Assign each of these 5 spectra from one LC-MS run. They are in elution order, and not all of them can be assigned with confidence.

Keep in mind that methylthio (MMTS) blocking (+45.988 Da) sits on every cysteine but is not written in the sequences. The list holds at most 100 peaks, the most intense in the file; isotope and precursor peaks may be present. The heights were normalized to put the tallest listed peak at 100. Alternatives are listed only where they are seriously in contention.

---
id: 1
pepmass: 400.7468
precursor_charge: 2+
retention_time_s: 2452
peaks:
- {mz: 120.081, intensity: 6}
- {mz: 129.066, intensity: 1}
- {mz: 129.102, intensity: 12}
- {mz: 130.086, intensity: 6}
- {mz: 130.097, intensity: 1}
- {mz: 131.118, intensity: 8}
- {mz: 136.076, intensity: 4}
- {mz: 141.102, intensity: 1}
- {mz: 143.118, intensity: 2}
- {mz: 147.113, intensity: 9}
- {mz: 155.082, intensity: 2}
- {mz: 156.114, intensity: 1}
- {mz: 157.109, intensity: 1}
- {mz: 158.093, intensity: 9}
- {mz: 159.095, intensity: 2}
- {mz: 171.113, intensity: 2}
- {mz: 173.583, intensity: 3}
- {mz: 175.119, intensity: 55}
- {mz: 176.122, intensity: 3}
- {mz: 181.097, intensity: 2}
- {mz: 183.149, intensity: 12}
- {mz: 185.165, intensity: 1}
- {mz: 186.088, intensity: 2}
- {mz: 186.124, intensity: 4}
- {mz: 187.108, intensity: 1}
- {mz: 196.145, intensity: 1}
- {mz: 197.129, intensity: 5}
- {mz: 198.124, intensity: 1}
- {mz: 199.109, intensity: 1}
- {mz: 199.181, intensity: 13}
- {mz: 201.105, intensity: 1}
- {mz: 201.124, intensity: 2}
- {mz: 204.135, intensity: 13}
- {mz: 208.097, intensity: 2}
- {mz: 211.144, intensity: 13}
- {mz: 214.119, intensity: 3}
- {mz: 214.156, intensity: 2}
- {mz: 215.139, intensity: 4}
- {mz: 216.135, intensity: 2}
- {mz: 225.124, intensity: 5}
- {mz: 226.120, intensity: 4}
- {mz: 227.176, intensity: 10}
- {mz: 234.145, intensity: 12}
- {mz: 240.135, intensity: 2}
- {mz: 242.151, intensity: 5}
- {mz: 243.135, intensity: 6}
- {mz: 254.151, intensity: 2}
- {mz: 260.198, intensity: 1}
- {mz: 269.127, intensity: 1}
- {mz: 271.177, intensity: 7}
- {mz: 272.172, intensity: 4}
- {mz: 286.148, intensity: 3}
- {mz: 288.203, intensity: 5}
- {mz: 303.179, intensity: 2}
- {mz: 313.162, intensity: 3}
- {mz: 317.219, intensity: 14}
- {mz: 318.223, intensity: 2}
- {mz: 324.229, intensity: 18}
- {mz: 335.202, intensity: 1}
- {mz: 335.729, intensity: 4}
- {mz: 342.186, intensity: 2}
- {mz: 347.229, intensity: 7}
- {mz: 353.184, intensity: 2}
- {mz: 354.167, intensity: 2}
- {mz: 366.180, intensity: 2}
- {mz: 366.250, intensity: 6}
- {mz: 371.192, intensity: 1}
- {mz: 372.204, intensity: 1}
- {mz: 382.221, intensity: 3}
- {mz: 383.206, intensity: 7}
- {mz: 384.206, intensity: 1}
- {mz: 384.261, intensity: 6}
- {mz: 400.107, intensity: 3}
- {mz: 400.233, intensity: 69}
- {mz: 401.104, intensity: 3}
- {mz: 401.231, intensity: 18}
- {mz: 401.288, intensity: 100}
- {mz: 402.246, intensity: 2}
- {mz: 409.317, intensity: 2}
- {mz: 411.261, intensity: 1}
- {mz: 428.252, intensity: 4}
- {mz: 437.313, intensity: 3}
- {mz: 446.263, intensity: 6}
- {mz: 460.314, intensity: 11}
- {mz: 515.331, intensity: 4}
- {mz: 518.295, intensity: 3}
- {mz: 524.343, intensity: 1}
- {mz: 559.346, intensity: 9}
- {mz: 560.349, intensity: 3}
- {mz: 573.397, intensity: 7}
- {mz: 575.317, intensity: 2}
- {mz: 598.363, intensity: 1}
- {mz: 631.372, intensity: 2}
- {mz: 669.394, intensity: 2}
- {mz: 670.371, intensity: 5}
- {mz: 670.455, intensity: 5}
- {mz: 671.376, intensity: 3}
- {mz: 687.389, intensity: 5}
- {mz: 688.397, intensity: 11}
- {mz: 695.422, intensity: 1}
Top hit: LQIELGK (prob. 85%); anything else (prob. 15%)
Peak labels: y3+ 317.219; y2+ 204.135; y1-H2O+ 129.102; y5+ 559.346; y1+ 147.113; y1-NH3+ 130.086; y4+ 446.263; b2+ 242.151; b2-NH3+ 225.124; y2-H2O+ 186.124; y4-H2O+ 428.252; y5+ isotope 560.349; a2+ 214.156; y3+ isotope 318.223; y6-H2O+ 669.394; y2-NH3+ 187.108; y6-H2O++ 335.202

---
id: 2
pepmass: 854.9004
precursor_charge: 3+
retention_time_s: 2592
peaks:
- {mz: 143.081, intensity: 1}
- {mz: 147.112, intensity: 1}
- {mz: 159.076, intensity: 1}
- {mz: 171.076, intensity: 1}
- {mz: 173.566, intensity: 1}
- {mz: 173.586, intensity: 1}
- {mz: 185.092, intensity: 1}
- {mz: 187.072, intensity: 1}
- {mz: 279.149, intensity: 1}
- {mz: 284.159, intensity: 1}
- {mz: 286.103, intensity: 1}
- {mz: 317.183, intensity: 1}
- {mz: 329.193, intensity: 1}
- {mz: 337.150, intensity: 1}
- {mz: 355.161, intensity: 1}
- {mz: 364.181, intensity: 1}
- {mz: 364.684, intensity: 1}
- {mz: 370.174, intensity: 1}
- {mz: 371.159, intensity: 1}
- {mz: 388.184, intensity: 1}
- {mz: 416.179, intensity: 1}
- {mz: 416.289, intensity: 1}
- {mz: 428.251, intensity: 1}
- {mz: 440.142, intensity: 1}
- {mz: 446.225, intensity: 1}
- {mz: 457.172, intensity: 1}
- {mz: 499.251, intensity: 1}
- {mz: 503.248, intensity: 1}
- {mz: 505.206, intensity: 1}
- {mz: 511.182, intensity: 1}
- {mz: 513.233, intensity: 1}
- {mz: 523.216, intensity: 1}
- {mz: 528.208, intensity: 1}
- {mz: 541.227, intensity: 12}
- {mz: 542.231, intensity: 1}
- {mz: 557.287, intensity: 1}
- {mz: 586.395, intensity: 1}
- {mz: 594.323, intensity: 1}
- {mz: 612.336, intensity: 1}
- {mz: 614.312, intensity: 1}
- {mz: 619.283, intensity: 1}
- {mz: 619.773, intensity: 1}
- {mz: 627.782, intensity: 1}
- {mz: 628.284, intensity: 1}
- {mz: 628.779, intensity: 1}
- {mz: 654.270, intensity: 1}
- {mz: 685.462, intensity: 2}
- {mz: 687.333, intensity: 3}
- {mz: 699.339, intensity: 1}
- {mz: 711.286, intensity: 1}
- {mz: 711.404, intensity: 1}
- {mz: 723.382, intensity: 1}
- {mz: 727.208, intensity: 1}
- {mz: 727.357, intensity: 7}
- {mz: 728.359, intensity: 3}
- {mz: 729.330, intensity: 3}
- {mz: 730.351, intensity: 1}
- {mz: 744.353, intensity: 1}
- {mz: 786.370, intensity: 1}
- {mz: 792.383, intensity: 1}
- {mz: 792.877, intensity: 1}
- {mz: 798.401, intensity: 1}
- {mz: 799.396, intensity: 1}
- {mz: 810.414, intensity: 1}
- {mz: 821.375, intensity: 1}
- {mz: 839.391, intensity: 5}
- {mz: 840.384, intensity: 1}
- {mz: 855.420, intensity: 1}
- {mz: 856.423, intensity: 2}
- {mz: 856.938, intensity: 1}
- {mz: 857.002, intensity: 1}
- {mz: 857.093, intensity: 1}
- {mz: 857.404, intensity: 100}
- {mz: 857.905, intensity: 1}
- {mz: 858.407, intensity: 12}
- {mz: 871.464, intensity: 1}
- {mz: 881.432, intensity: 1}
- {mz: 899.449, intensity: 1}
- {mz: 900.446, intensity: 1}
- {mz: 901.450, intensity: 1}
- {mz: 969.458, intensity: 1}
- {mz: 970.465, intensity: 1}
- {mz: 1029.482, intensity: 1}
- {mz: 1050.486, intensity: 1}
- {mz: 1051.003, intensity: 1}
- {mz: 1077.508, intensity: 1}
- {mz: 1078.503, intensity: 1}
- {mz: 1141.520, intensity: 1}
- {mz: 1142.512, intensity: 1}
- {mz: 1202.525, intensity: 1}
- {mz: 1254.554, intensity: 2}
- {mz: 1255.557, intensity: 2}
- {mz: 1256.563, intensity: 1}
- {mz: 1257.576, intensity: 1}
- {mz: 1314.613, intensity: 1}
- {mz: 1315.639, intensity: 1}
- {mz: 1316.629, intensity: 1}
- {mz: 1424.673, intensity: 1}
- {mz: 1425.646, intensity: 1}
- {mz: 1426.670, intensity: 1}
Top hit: no confident match

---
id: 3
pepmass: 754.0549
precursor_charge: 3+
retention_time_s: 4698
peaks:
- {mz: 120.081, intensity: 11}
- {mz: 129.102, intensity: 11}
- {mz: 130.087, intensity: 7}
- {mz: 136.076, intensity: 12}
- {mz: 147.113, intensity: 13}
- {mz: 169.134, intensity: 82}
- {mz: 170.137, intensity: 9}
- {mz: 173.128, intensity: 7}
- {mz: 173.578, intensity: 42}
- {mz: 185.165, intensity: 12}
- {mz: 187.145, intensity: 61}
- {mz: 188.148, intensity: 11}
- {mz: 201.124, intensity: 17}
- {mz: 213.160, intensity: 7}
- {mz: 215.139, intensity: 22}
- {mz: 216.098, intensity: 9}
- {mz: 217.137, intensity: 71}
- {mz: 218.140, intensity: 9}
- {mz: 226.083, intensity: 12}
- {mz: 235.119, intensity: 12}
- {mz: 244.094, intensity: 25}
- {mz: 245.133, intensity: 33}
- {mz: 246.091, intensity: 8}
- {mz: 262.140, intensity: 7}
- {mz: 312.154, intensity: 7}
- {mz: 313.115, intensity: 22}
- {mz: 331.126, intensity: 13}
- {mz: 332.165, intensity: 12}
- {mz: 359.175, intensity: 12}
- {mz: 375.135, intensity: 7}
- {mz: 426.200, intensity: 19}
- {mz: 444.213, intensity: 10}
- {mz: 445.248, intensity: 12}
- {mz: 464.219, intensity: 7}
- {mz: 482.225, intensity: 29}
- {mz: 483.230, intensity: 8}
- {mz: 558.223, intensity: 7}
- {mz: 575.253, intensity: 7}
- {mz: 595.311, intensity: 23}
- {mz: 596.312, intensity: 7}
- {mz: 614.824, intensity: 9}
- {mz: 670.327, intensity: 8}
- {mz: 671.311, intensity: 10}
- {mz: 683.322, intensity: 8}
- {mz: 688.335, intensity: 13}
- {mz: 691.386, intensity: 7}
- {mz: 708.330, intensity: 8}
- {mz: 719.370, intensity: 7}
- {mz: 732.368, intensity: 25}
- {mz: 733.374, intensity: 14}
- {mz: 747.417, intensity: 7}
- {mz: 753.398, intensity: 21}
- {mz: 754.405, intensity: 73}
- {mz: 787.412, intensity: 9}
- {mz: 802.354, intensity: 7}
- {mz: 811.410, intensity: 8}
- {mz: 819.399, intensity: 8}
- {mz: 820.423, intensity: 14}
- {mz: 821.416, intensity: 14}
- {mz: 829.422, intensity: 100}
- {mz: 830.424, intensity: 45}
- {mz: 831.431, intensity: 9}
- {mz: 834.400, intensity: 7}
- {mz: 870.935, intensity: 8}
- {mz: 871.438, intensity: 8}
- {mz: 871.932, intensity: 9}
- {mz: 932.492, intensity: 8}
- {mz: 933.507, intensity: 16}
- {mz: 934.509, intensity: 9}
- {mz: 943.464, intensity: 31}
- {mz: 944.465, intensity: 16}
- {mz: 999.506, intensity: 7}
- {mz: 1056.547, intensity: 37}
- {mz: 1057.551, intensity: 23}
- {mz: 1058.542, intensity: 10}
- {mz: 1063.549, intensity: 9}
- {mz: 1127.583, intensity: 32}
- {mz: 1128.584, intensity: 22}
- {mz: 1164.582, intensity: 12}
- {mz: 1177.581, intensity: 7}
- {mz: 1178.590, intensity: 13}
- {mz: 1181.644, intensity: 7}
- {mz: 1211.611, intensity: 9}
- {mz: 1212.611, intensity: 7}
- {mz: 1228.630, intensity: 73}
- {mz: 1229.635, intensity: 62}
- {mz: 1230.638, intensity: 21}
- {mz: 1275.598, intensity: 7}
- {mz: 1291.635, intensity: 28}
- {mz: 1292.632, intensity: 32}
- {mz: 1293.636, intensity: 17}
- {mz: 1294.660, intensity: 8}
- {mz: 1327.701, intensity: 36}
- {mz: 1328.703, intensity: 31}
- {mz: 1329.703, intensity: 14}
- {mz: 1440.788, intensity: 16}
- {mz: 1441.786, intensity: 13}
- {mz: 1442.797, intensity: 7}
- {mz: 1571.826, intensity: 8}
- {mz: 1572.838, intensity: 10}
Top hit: no confident match
Part of the spectrum fits: LMNESLMLVTALNPHIGYDK (3+, m/z 753.72): y1+ 147.113; b2+ 245.133; y2+ 262.140; b3+ 359.175; y4+ 482.225; b5+ 575.253; y5+ 595.311; b6+ 688.335; y6+ 732.368; y7+ 829.422; y8+ 943.464; y9+ 1056.547; y10+ 1127.583; y11+ 1228.630; y12+ 1327.701; y13+ 1440.788; y14+ 1571.826

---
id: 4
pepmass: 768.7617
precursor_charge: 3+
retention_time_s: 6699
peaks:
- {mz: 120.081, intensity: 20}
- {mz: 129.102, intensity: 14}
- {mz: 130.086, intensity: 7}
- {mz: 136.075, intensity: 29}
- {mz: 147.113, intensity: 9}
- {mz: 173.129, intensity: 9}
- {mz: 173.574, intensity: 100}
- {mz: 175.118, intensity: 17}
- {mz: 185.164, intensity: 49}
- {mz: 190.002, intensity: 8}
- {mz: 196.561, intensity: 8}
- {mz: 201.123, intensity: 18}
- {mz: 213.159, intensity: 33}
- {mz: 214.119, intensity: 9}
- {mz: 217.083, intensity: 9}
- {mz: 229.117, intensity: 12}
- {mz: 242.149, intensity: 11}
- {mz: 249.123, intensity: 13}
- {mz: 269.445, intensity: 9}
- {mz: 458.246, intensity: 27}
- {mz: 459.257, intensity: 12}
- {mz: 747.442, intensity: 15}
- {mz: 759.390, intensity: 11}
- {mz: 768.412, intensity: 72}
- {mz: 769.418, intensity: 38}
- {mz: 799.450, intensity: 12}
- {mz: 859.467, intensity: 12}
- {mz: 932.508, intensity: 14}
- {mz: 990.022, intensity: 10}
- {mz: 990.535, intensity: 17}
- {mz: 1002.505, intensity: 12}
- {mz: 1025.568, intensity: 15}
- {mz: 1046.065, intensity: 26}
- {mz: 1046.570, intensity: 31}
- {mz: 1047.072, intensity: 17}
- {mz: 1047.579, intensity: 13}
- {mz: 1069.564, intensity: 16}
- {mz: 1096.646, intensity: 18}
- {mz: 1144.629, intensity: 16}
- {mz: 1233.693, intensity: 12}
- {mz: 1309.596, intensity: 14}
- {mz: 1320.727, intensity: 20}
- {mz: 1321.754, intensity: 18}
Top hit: no confident match

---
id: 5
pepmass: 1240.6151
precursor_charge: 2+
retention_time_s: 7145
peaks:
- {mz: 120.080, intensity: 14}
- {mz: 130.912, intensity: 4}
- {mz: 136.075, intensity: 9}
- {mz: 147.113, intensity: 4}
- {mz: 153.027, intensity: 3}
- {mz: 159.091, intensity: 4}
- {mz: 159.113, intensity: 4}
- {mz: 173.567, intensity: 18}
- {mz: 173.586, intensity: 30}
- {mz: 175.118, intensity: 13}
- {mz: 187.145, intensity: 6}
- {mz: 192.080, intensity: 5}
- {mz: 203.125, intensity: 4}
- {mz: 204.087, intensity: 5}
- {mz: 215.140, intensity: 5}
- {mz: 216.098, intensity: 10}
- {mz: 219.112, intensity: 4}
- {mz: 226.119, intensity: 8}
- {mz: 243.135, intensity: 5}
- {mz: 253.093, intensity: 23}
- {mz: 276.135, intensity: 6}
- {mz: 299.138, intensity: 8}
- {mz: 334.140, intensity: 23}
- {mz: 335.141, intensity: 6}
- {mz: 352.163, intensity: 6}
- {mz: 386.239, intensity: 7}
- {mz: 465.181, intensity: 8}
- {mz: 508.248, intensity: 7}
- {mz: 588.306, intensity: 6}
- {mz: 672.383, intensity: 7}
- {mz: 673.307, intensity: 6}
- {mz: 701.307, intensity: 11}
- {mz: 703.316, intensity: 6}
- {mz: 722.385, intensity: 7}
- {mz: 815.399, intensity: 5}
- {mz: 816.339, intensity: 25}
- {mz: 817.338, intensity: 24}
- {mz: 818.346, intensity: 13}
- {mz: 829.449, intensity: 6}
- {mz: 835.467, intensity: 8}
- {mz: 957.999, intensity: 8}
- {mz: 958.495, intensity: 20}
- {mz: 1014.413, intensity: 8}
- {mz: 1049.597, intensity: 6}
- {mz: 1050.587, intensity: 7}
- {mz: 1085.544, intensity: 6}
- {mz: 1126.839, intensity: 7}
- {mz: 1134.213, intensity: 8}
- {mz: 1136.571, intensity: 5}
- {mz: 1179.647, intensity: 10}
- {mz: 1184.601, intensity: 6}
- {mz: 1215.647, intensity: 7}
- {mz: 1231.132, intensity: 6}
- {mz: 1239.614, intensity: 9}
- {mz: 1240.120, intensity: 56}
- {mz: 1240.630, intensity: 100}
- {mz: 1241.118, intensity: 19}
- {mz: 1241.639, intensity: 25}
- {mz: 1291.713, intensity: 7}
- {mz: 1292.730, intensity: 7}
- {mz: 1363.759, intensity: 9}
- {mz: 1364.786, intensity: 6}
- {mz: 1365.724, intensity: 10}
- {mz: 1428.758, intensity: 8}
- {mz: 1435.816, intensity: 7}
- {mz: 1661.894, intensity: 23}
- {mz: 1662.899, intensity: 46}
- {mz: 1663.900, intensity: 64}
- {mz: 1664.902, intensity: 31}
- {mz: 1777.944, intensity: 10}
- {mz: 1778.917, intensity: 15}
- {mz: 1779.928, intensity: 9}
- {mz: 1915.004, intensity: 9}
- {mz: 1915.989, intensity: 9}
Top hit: no peptide assigned

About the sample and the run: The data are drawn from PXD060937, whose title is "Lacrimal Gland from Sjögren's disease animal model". This one is from Mus musculus. Sample conditions: material: lacrimal gland; strain: NOR/LtJ (NOD-derived); health: Sjögren's disease model (dry eye); time: 38 weeks of age; extract: urea lysate, S-Trap tryptic digest. Enzyme: trypsin. Spectra were acquired by HCD fragmentation; the instrument was Orbitrap Fusion ETD.